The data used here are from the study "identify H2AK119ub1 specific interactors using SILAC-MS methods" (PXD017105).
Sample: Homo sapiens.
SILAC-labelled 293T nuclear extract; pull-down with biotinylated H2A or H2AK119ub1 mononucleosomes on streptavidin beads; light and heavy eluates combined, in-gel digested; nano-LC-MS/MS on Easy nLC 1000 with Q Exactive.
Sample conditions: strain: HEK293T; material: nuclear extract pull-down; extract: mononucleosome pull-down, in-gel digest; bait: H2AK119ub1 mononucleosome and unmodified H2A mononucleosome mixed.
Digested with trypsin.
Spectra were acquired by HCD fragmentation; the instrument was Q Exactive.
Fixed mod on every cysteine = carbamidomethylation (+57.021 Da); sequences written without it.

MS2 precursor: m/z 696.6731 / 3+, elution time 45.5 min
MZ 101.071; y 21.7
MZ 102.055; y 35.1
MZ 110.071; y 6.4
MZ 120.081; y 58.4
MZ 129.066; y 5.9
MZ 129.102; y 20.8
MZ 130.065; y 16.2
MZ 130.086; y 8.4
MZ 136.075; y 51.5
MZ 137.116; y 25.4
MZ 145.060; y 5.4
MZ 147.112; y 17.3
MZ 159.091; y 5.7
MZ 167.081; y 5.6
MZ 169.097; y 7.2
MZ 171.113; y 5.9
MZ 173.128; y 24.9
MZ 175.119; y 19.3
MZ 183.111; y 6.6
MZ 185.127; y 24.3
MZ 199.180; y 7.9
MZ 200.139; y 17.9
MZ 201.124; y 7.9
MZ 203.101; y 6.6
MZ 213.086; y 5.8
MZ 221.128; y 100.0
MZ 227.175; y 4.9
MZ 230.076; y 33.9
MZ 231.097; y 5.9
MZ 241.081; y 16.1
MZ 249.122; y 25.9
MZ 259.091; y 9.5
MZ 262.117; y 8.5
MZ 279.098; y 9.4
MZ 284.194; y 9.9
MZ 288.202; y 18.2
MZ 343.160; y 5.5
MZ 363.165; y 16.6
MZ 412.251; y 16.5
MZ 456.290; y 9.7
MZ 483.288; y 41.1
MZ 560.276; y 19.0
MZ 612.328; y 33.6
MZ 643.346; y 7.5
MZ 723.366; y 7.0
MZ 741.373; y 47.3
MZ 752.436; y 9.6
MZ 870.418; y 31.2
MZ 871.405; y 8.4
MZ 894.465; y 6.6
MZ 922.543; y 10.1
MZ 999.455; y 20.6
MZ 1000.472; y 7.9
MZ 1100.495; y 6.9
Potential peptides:
1. TFNIK(+8)NDFTEEEEAQVR(+10) 99%
Mods: a heavy SILAC label on K5 and a heavy SILAC label on R17
Chemical formula: C77[13C]12H136N18[15N]6O33
Calculated monoisotopic mass: 2086.9926 Da
Error: +2.3 ppm
Bonds covered: 11 of 16
Protein: S-phase kinase-associated protein 1 (SKP1, P63208)
Protein's organism: Homo sapiens
Measured neutral mass: 2086.997 Da
Order not fixed by the main ion series: T1-F2, I4-F8
Explained peaks:
221.128	a2
120.081	Imm-F
741.373	y6
483.288	y4
102.055	Imm-E
230.076	int(ND)
612.328	y5
870.418	y7
249.122	b2
185.127	y1
101.071	Imm-Q
999.455	y8
363.165	b3
412.251	y3
241.081	int(EE-H2O)
284.194	y2
259.091	int(EE)
262.117	int(FN)
723.366	y6-H2O
1100.495	y9
203.101	int(TE-CO)
231.097	int(TE)
213.086	int(TE-H2O)